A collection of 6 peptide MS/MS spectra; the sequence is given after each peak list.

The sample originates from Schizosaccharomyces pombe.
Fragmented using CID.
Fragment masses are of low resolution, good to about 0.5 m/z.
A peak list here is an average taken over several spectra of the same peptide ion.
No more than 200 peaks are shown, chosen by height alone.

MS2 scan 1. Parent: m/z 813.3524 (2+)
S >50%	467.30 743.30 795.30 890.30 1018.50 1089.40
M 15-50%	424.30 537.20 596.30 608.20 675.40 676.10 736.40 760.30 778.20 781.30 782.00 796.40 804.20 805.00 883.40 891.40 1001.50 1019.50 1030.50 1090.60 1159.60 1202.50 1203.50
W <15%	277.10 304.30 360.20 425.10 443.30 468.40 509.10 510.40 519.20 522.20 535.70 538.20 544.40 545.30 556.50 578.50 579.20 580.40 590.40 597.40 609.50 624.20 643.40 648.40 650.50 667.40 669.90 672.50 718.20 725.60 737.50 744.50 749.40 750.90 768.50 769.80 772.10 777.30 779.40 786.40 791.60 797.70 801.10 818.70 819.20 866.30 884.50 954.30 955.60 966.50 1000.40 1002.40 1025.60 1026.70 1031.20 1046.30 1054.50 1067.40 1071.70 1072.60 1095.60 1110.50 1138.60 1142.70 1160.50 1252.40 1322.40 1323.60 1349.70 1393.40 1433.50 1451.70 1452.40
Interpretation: FEM[+15.9949]IAQM[+15.9949]FEYER
Assignment confidence: 0.99
Annotation:
mz,ion
277.10,b2
304.30,y2
424.30,b3
425.10,b3 M+1
467.30,y3
468.40,y3 M+1
519.20,b4-H2O
537.20,b4
538.20,b4 M+1
579.20,y4-NH3
580.40,a5
590.40,b5-H2O
596.30,y4
597.40,y4 M+1
608.20,b5
675.40,y10 2+
736.40,b6
737.50,b6 M+1
743.30,y5
804.20,precursor-H2O 2+
866.30,b7-NH3
883.40,b7
884.50,b7 M+1
890.30,y6
891.40,y6 M+1
1000.40,y7-H2O
1001.50,y7-NH3
1002.40,y7-NH3 M+1
1018.50,y7
1019.50,y7 M+1
1030.50,b8
1072.60,y8-NH3
1089.40,y8
1090.60,y8 M+1
1159.60,b9
1160.50,b9 M+1
1202.50,y9
1203.50,y9 M+1
1322.40,b10
1323.60,b10 M+1
1349.70,y10
1433.50,b11-H2O
1451.70,b11

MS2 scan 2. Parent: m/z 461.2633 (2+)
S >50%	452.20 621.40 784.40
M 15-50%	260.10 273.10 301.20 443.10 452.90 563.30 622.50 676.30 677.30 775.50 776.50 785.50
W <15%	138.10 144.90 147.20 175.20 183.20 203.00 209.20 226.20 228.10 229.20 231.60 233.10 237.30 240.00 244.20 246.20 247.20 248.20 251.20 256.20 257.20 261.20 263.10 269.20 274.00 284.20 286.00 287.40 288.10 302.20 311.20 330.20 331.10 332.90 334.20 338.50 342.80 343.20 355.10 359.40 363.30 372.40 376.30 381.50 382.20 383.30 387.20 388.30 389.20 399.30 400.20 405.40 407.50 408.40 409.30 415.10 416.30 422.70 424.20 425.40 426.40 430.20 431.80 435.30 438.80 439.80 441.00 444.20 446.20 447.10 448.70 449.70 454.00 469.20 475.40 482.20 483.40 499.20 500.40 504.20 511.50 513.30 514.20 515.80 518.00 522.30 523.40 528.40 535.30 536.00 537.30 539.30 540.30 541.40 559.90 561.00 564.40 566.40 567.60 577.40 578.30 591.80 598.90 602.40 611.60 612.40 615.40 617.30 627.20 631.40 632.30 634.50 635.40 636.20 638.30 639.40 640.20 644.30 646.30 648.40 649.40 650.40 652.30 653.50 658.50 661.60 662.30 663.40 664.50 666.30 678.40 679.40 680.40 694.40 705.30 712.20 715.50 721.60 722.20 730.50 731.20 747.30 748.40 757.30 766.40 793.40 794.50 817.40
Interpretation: HYVYIVK
Assignment confidence: 0.99
Annotation:
mz,ion
147.20,y1
228.10,y2-H2O
246.20,y2
273.10,a2
301.20,b2
359.40,y3
382.20,b3-H2O
383.30,b3-H2O M+1
400.20,b3
452.20,precursor-H2O 2+
522.30,y4
523.40,y4 M+1
563.30,b4
564.40,b4 M+1
621.40,y5
622.50,y5 M+1
676.30,b5
677.30,b5 M+1
775.50,b6
776.50,b6 M+1
784.40,y6
785.50,y6 M+1

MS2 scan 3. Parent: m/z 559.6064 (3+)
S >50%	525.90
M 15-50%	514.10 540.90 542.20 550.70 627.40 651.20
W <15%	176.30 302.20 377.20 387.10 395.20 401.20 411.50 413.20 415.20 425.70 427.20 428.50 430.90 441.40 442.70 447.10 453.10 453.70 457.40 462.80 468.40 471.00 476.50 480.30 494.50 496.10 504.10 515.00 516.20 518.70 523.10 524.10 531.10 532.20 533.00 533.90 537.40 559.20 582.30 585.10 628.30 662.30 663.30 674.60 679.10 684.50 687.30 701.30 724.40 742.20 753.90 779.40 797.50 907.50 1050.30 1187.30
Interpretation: GLDDLIDLC[+57.0215]DAVTEK
Assignment confidence: 0.99
Annotation:
mz,ion
377.20,y3
401.20,b4
411.50,y7 2+
428.50,b8 2+
468.40,y8 2+
476.50,y4
514.10,b5
515.00,b5 M+1
525.90,y9 2+
582.30,y10 2+
627.40,b6
628.30,b6 M+1
651.20,b12 2+
662.30,y6
663.30,y6 M+1
701.30,b13 2+
724.40,b7-H2O
742.20,b7
753.90,y13 2+
1050.30,y9

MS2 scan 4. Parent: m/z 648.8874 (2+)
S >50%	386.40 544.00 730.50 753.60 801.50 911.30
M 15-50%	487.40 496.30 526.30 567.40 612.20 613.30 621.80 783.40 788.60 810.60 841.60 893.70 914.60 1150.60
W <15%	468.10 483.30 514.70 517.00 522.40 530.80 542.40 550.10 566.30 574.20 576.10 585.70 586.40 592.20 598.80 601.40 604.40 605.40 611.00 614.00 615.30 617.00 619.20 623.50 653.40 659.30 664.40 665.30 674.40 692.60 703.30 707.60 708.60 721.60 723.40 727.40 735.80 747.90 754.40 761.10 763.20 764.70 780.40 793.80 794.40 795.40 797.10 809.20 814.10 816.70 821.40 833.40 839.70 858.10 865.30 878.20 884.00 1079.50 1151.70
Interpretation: GLVILAWGTPAAK
Assignment confidence: 0.99
Annotation:
mz,ion
386.40,y4
487.40,y5
496.30,b5
526.30,y6-H2O
567.40,b6
730.50,y7
753.60,b7
754.40,b7 M+1
783.40,y8-H2O
801.50,y8
810.60,b8
893.70,b9-H2O
914.60,y9
1150.60,b12
1151.70,b12 M+1

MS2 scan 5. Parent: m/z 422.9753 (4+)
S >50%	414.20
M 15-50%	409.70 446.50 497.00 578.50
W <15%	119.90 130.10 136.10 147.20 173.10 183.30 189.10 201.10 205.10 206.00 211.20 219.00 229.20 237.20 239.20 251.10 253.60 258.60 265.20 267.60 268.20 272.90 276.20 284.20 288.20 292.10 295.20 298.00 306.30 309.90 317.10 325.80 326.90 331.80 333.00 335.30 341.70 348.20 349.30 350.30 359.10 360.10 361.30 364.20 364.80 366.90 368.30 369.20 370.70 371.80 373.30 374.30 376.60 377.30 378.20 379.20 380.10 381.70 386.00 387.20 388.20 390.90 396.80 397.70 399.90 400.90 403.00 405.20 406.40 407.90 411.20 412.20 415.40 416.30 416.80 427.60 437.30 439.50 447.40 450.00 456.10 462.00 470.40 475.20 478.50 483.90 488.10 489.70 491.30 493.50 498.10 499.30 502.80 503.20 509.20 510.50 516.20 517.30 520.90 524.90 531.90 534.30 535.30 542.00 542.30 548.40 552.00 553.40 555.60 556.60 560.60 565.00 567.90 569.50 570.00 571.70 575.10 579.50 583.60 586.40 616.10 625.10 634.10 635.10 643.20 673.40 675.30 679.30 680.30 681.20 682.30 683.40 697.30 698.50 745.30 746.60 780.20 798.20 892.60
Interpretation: FGTVEYTPIHFLHK
Assignment confidence: 0.90
Annotation:
mz,ion
298.00,y7 3+
331.80,y8 3+
377.30,a4
386.00,y9 3+
390.90,b7-H2O 2+
399.90,b7 2+
405.20,b4
406.40,b4 M+1
446.50,y7 2+
497.00,y8 2+
516.20,b5-H2O
517.30,b5-H2O M+1
534.30,b5
535.30,b5 M+1
569.50,y9-H2O 2+
578.50,y9 2+
697.30,b6

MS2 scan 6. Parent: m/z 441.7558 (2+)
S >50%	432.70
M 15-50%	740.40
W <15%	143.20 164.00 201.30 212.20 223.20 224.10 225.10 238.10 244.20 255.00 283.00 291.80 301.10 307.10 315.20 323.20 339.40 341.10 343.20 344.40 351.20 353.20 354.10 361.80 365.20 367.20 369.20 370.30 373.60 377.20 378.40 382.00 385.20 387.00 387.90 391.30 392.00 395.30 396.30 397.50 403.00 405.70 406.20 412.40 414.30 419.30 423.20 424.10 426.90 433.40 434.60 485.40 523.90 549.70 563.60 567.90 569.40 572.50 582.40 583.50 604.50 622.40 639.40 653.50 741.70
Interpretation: AASAPVAAPK
Assignment confidence: 0.99
Annotation:
mz,ion
143.20,b2
244.20,y2
291.80,y6 2+
301.10,b4
315.20,y3
406.20,y9 2+
432.70,precursor-H2O 2+
582.40,y6
583.50,y6 M+1
653.50,y7
740.40,y8